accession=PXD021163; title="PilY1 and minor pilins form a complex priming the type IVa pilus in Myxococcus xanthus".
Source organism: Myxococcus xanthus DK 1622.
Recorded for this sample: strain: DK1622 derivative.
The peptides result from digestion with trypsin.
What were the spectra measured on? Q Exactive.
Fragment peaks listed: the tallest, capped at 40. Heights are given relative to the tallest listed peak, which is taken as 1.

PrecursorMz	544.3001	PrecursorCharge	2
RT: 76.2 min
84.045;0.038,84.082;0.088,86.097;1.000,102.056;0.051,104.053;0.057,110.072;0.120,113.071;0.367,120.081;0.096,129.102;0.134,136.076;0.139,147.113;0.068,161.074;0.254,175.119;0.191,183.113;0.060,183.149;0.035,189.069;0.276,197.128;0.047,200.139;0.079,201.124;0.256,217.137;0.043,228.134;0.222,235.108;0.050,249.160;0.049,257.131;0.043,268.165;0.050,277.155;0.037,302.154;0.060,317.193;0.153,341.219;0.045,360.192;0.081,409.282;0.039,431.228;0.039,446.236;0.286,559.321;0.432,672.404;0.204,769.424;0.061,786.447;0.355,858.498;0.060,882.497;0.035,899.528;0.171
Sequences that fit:
1. GMLNLLEAAR [very high]
Mods: none
Molecular formula: C46H82N14O14S
Mass error: +0.1 ppm
Matched intensity: 68%
Backbone bonds with an ion: 7 of 9
Protein match: UDP-glucose 4-epimerase (galE, Q1D6M2)
Protein positions: 95-104
Taxon: Myxococcus xanthus
Neutral mass: 1086.586 Da
Order not shown by the fragments: G1-M2
Fragment annotation:
* 84.045 = imm E-H2O
* 86.097 = imm L/I
* 102.056 = imm E
* 104.053 = imm M
* 161.074 = a2
* 175.119 = y1
* 189.069 = b2
* 200.139 = internal-LN-CO
* 228.134 = internal-LN
* 302.154 = b3
* 317.193 = y3
* 341.219 = internal-LNL
* 446.236 = y4
* 559.321 = y5
* 672.404 = y6
* 769.424 = y7-NH3
* 786.447 = y7
* 882.497 = y8-NH3
* 899.528 = y8